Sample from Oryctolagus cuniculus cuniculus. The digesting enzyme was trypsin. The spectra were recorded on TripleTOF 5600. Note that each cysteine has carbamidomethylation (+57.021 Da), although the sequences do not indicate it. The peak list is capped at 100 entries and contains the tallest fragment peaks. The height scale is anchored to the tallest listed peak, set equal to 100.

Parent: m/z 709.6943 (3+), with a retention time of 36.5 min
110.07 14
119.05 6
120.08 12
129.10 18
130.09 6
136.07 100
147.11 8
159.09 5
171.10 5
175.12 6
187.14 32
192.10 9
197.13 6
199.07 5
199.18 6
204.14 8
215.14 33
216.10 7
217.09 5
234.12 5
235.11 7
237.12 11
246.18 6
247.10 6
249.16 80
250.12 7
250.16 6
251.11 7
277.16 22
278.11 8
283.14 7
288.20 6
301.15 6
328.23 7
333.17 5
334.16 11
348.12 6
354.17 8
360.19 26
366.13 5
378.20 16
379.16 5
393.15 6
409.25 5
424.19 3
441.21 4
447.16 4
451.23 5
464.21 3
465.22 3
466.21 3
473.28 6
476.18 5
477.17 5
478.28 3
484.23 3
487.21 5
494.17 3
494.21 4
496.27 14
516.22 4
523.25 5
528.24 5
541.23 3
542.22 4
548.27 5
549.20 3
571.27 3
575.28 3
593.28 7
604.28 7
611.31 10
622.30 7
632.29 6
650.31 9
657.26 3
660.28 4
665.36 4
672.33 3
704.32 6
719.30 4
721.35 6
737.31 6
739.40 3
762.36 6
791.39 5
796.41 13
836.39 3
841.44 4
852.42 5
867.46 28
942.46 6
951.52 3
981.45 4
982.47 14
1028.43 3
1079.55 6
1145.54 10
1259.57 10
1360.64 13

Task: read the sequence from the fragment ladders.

The precursor is at m/z 709.6943, its charge is 3+, and its neutral mass is 2126.061 Da.

Here is the y series, read from the C-terminus and starting from water plus a proton (19.018):
y1 147.11: +128.09 = K
y2 246.18: +99.07 = V
y3 409.25: +163.07 = Y
y4 496.27: +87.02 = S
y5 611.31: +115.04 = D
y6 739.40: +128.09 = K
y7 796.41: +57.01 = G
y8 867.46: +71.05 = A
y9 982.47: +115.01 = D
y10 1145.54: +163.07 = Y
y11 1259.57: +114.03 = N
End of the y ladder to MH+: 867.50 = a stretch of undetermined residues

b series (read from the N-terminus; start 1.007, a proton):
b2 277.16: +276.15 = perhaps L/I + Y (order unknown)
b3 378.20: +101.04 = T

The complement of y 1259.57 lies 490.31 from b 378.20: a stretch of undetermined residues

Together the steps give {276.15}T{490.31}NYDAGKDSYVK, with each open stretch written as its mass.

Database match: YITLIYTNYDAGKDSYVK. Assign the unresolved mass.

276.15 Da is YI, whose residues add up to 276.147.
490.31 Da is LIYT, whose residues add up to 490.279.
Total: 2126.057 Da calculated, 2126.061 Da from the precursor.

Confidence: very strong
Matched peaks: 129.10 = y1-H2O | 130.09 = y1-NH3 | 136.07 = immonium Y | 147.11 = y1 | 187.14 = internal-IT-CO | 197.13 = internal-IT-H2O | 215.14 = internal-IT | 216.10 = internal-TN | 246.18 = y2 | 249.16 = a2 | 277.16 = b2 | 278.11 = internal-NY | 360.19 = b3-H2O | 378.20 = b3 | 379.16 = internal-YTN | 409.25 = y3 | 473.28 = b4-H2O | 496.27 = y4 | 542.22 = internal-YTNY | 593.28 = y5-H2O | 611.31 = y5 | 739.40 = y6 | 762.36 = y13 2+ | 796.41 = y7 | 867.46 = y8 | 982.47 = y9 | 1145.54 = y10 | 1259.57 = y11 | 1360.64 = y12